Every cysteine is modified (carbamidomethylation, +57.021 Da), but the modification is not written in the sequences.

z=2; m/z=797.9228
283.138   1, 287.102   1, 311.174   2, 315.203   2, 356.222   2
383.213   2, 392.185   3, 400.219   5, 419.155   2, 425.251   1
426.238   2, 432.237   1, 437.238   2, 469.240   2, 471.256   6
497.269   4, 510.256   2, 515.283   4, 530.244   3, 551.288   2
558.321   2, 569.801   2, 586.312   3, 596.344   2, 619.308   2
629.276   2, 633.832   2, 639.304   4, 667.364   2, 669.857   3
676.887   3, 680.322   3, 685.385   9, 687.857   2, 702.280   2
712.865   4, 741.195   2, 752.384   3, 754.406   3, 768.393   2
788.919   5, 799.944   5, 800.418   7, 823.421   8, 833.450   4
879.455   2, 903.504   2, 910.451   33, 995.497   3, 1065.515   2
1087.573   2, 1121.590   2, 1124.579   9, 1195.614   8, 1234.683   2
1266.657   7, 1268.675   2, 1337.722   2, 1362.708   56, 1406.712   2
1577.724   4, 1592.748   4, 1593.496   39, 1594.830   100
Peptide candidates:
- VASAAAK[+86.0368]SALEEFSK, 90%
Explained intensity: 52%; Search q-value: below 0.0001; Species: Mus musculus; Residues the ladder does not order: V1-A2, S3-A4, E12-K15
Explained peaks: 510.256 y4, 639.304 y5, 752.384 y6, 823.421 y7, 910.451 y8, 1124.579 y9, 1195.614 y10, 1266.657 y11, 633.832 y11++, 712.865 y13++, 400.219 b5, 471.256 b6, 685.385 b7, 1406.712 y13-H2O, 311.174 b4-H2O, 754.406 b8-H2O, 788.919 precursor-H2O++, 1594.830 precursor

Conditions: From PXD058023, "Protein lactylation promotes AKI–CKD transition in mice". Source organism: Mus musculus. Conditions of this sample: material: kidney. The protein sample was treated with trypsin for digestion. Instrument for these spectra: timsTOF Pro. Multiply charged fragments may be listed at their singly charged m/z, since the data were charge-deconvoluted.